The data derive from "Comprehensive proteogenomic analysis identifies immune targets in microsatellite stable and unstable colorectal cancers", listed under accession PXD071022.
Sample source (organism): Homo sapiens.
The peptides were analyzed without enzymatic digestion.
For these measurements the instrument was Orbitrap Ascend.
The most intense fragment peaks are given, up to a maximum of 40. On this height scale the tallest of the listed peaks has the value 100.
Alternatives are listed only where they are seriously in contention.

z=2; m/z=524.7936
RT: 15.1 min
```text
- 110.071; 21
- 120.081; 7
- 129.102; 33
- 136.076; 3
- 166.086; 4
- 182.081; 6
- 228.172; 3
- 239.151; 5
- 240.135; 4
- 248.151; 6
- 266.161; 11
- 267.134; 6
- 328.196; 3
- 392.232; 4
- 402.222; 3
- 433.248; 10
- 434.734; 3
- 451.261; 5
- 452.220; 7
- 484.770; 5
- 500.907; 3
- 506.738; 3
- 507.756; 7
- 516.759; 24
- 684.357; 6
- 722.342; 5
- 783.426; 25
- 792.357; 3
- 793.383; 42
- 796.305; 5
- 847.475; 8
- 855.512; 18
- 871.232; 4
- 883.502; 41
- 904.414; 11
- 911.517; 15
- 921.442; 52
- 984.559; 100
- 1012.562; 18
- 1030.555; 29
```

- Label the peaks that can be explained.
  166.086 is y1 +F, 267.134 is y2 +T, 684.357 is y6, 783.426 is y7 +V, 911.517 is y8 +K, 266.161 is b2 +HK, 883.502 is b8, 248.151 is b2-18, 433.248 is b8-18(2+), 110.071 is Imm-H, 120.081 is Imm-F

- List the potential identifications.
  HKVKTTSTF
Est. probability: 99%

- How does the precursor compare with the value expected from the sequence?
  m/z calculated: 524.7929. Resulting error: +1.3 ppm.

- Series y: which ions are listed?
  y1, y2, y6, y7 and y8.

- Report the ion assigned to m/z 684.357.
  m/z 684.357 is y6: the last 6 residues (KTTSTF), charge 1+.

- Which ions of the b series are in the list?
  b2 and b8.